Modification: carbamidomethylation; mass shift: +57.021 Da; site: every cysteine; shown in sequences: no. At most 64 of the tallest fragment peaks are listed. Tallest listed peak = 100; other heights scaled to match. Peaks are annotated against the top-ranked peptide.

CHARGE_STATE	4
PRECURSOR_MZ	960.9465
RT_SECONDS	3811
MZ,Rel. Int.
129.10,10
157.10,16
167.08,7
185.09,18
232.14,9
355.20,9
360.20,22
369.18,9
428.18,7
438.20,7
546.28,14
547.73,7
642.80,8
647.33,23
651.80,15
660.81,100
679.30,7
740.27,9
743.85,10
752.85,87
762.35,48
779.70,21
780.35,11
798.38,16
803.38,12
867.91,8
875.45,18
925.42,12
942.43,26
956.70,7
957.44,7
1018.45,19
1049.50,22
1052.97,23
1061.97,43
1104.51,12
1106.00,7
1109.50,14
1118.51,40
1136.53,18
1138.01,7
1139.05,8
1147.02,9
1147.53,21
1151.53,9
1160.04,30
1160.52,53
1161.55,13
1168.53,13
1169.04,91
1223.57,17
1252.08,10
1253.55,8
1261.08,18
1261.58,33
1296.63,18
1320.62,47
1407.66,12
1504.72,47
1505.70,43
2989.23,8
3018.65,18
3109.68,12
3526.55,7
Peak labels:
232.14 y2 +GR
360.20 y4 +GA
546.28 y5 +W
647.33 y6 +T
762.35 y7 +D
875.45 y8 +L
1049.50 y10 +SS
1136.53 y11 +S
1223.57 y12 +S
1320.62 y13 +P
660.81 y13 2+
1407.66 y14 +S
1504.72 y15 +P
752.85 y15 2+
803.38 y16 2+ +T
798.38 b6
942.43 b8 +GS
1168.53 b10 +PE
1296.63 b11 +K
867.91 b15 2+
925.42 b16 2+ +D
1018.45 b18 2+ +AD
679.30 b18 3+
1061.97 b19 2+ +S
1118.51 b20 2+ +L
1169.04 b21 2+ +T
779.70 b21 3+
1261.08 b23 2+ +PS
651.80 y13-H2O 2+
743.85 y15-H2O 2+
1052.97 b19-H2O 2+
1109.50 b20-H2O 2+
1160.04 b21-H2O 2+
1160.52 b21-NH3 2+
1252.08 b23-H2O 2+
956.70 p-NH3 4+
157.10 internal SP-CO
167.08 internal SP-H2O
185.09 internal SP
355.20 internal PEK
369.18 internal PSPS
1261.58 b23 2+ isotope
Rank 1: KPFFYDGSPEKPPEDDADSLTPSPSSSSLDTWGAGR, 99%
Explained intensity: 81%
Source protein: SAM and SH3 domain-containing protein 1 (Sash1, P59808)
Location: 306-341
Taxon: Mus musculus
Residues whose order the peaks leave open: K1-D6, G7-S8, P9-E10, P12-D15, A17-D18, G33-A34, G35-R36

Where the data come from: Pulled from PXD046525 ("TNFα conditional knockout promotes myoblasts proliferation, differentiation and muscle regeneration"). This one is from Mus musculus. Protease for the digest: trypsin. Instrument = Orbitrap Exploris 480; fragmentation = HCD.